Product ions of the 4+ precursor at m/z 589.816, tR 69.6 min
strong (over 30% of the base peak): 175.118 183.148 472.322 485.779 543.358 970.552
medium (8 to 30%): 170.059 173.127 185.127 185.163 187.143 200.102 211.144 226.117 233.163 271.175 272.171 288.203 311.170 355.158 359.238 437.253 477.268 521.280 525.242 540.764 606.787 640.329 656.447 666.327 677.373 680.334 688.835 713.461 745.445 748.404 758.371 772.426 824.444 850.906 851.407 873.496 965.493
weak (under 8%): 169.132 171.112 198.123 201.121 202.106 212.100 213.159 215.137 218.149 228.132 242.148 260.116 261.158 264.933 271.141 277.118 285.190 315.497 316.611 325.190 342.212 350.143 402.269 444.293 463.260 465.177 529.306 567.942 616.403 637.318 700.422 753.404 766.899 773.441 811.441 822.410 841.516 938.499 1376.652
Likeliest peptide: AGAIAHGVAPHDDFK[Formyl]QGLALALR
Confidence: probable
PTMs: formylation on K15
Calculated monoisotopic mass: 2355.2448 Da
Explained intensity: 36%
Bonds covered: 14 of 22
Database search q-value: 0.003
Organism: Nitrospira moscoviensis
Measured neutral mass: 2355.235 Da
Peak identities: [(175.118, "y_1"), (200.102, "b_3"), (228.132, "int. GVA"), (242.148, "int. GAI"), (271.175, "y_2-NH3"), (288.203, "y_2"), (342.212, "y_3-NH3"), (350.143, "int. PHD"), (359.238, "y_3"), (472.322, "y_4"), (521.280, "b_6"), (543.358, "y_5"), (606.787, "b_13^2+"), (656.447, "y_6"), (677.373, "b_8"), (680.334, "b_14^2+"), (713.461, "y_7"), (748.404, "b_9"), (758.371, "b_15^2+"), (822.410, "b_16^2+"), (841.516, "y_8"), (850.906, "b_17^2+"), (851.407, "b_17^2+ iso1")]

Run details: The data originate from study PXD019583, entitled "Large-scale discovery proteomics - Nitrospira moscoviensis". Species: Nitrospira moscoviensis. Sample conditions: run type: fraction series; strain: M-1; genome: NZ_CP011801.1; material: cells; medium: NOB mineral salts medium with nitrite; setting: membrane bioreactor, steady state; extract: soluble protein fraction, high pH reversed-phase fractionated; fraction: high pH fraction 6. The digest was prepared with trypsin. Instrument of acquisition: Q Exactive.